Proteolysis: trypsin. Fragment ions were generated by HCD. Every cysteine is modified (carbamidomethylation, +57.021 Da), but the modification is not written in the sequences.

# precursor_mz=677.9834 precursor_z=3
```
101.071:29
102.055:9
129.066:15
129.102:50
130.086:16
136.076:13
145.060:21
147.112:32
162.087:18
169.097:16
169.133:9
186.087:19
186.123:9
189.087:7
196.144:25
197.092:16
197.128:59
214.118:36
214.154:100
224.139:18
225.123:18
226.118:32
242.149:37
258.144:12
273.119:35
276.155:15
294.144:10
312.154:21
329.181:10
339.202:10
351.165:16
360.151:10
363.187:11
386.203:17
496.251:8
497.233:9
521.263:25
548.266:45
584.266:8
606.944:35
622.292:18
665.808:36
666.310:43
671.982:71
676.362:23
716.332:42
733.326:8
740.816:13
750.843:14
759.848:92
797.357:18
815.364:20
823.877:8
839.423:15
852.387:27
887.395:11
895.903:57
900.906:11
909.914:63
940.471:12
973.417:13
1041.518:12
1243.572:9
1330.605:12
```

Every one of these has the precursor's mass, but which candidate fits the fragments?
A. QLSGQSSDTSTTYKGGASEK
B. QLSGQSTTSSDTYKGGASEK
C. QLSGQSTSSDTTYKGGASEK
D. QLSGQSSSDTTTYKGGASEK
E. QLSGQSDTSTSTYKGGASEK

C = QLSGQSTSSDTTYKGGASEK.

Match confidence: strong
Interpreted peaks: a2 (214.154) | y15 2+ (759.848) | parent-H2O 3+ (671.982) | y18 2+ (895.903) | y1-H2O (129.102) | y6 (548.266) | y13 2+ 13C (666.310) | y14 2+ (716.332) | b2 (242.149) | y13 2+ (665.808) | internal-SGQ (273.119) | y1 (147.112) | a1 (101.071) | y17 2+ (852.387) | y10 2+ (521.263) | y7 (676.362) | b3-NH3 (312.154) | internal-SG (145.060) | y16-NH3 2+ (815.364) | internal-GQ (186.087) | b2-NH3 (225.123) | y12 2+ (622.292) | b2-H2O (224.139) | b4 (386.203) | y1-NH3 (130.086) | y2 (276.155) | y8 (839.423) | internal-GA (129.066) | y15-H2O 2+ (750.843) | Y immonium (136.076) | b10-H2O (973.417) | y13 (1330.605) | y9 (940.471) | y10 (1041.518) | y2-H2O (258.144) | y3 (363.187) | y18-NH3 2+ (887.395) | internal-SGQS (360.151) | b3 (329.181) | E immonium (102.055) | y12 (1243.572) | b5-NH3 (497.233) | internal-KG (186.123) | b6-NH3 (584.266) | b5-H2O (496.251) | y16 2+ (823.877) | internal-ST (189.087)